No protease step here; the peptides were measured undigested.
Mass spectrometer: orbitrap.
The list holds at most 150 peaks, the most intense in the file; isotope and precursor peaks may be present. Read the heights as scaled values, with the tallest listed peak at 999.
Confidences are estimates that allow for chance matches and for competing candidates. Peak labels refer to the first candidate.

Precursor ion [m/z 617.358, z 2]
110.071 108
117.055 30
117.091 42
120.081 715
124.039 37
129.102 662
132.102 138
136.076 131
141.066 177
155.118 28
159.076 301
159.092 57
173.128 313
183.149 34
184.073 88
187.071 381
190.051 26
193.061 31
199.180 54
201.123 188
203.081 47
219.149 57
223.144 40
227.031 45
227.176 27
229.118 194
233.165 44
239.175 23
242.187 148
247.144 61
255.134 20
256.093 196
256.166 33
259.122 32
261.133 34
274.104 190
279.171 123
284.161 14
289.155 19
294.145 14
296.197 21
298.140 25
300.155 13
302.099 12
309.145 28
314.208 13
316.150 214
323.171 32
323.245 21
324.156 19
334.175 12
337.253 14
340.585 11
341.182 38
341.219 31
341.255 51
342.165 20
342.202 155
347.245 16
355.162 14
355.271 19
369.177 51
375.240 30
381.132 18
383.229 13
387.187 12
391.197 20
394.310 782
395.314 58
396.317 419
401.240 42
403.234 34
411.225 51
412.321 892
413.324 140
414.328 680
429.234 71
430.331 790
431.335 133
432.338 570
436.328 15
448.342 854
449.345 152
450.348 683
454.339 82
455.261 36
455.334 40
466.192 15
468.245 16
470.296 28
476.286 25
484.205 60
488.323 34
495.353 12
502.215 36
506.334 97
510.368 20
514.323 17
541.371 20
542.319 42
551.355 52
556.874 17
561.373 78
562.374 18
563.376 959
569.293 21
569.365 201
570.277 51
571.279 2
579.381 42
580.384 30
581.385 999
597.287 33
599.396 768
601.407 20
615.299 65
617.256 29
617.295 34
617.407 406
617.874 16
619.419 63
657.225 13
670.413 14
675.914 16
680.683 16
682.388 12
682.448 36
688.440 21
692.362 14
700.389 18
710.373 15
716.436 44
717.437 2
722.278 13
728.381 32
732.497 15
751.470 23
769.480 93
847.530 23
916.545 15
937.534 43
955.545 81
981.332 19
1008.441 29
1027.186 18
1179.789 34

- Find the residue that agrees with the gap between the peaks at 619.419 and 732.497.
  The match is leucine or isoleucine (L/I): gap 113.078, residue mass 113.084.

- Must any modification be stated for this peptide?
  No, there is none to report.

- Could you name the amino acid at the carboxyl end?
  Residue: leucine or isoleucine (L/I).

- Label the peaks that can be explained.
  132.102 → y1 +L
279.171 → y2 +F
506.334 → y4 +KV
619.419 → y5 +L
732.497 → y6 +L
847.530 → y7 +D
187.071 → b2 +GE
274.104 → b3 +S
387.187 → b4 +L
502.215 → b5 +D
615.299 → b6 +L
728.381 → b7 +L
955.545 → b9 +KV
488.323 → y4-H2O
256.093 → b3-H2O
369.177 → b4-H2O
484.205 → b5-H2O
597.287 → b6-H2O
710.373 → b7-H2O
937.534 → b9-H2O
159.076 → a2
700.389 → a7
120.081 → imm. F

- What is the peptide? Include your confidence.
  GESLDLLKVFL - very strong

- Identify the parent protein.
  GTP-binding protein 2 (GTPBP2, Q9BX10), residues 379 to 389.

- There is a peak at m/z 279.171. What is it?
  You are looking at y2 at m/z 279.171, which corresponds to the last 2 residues (FL), charge 1+.